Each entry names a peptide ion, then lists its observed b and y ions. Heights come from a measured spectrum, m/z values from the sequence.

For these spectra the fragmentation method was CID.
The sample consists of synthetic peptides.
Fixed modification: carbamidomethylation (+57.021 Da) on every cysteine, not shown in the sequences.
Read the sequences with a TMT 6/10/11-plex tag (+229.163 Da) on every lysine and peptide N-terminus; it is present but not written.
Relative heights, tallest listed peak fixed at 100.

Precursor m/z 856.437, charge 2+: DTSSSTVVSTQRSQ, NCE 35
345.197 43 b1+
390.210 5 y3+
403.212 2 y7++
446.245 17 b2+
503.270 2 y9++
518.268 8 y4+
533.277 16 b3+
590.302 3 y11++
619.316 13 y5+
620.309 22 b4+
684.342 3 y13++
706.348 60 y6+
707.341 37 b5+
739.886 85 b12++
783.402 61 b13++
805.416 49 y7+
808.389 47 b6+
904.485 31 y8+
907.457 77 b7+
1005.532 32 y9+
1006.525 100 b8+
1092.564 30 y10+
1093.557 32 b9+
1179.596 30 y11+
1194.605 8 b10+
1266.628 31 y12+
1322.664 10 b11+
1367.676 70 y13+

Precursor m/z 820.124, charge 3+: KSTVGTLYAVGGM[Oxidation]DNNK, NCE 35
376.276 8 y1+
388.258 2 b3++
433.716 2 y5++
437.792 3 b4++
462.226 1 y6++
466.302 3 b5++
490.319 11 y2+
516.826 12 b6++
540.271 7 y8++
573.368 32 b7++
575.790 5 y9++
587.428 3 b1+
604.362 15 y3+
654.900 41 b8++
657.321 6 y10++
690.419 100 b9++
719.389 14 y4+
739.953 75 b10++
768.464 34 b11++
775.508 2 b3+
796.974 13 b12++
866.424 5 y5+
870.492 14 b13++
874.576 2 b4+
923.445 19 y6+
928.005 7 b14++
931.598 1 b5+
980.467 60 y7+
985.027 3 b15++
1032.645 2 b6+
1042.048 9 b16++
1079.535 18 y8+
1145.729 5 b7+
1150.572 13 y9+
1308.793 5 b8+
1313.636 6 y10+
1379.830 7 b9+
1478.898 6 b10+
1535.920 2 b11+

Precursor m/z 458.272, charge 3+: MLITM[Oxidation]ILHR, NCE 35
175.119 25 y1+
213.135 10 y3++
269.677 15 y4++
312.178 60 y2+
343.194 50 y5++
393.718 85 y6++
425.262 100 y3+
450.260 5 y7++
474.295 30 b2+
538.346 70 y4+
587.379 85 b3+
599.848 20 b8++
685.381 20 y5+
688.427 25 b4+
786.429 10 y6+
835.462 25 b5+
948.546 10 b6+

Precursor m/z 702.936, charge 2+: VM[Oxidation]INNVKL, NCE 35
329.239 30 b1+
476.274 10 b2+
489.360 30 y2+
538.820 1 y7++
588.428 15 y3+
589.358 17 b3+
637.389 100 b7++
816.514 26 y5+
817.444 14 b5+
916.512 17 b6+
929.598 16 y6+
1076.634 25 y7+

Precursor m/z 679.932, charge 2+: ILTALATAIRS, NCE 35
309.682 2 y6++
343.254 46 b1+
366.224 2 y7++
375.235 4 y3+
446.272 3 y4+
452.267 5 y9++
456.338 31 b2+
508.809 6 y10++
547.320 14 y5+
557.386 24 b3+
618.357 25 y6+
627.411 100 b10++
628.423 50 b4+
731.441 27 y7+
741.507 38 b5+
802.478 26 y8+
812.544 24 b6+
903.526 58 y9+
913.592 10 b7+
984.629 7 b8+
1016.610 99 y10+
1097.713 9 b9+

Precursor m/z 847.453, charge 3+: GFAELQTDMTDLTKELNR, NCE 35
402.246 13 y3+
434.260 17 b2+
495.301 4 y6++
505.297 22 b3+
531.289 9 y4+
551.843 100 y7++
609.356 9 y8++
634.340 61 b4+
659.880 22 y9++
725.400 83 y10++
747.424 35 b5+
782.914 17 y11++
833.438 87 y12++
875.482 22 b6+
888.546 13 y5+
897.467 9 y13++
954.009 26 y14++
976.530 9 b7+
989.594 13 y6+
1005.535 22 b14++
1018.530 13 y15++
1054.049 9 y16++
1070.056 39 b15++
1091.557 74 b8+
1102.678 13 y7+
1126.598 13 b16++
1127.583 17 y17++
1183.619 70 b17++
1217.705 4 y8+
1222.598 4 b9+
1318.753 22 y9+
1438.672 30 b11+
1449.793 4 y10+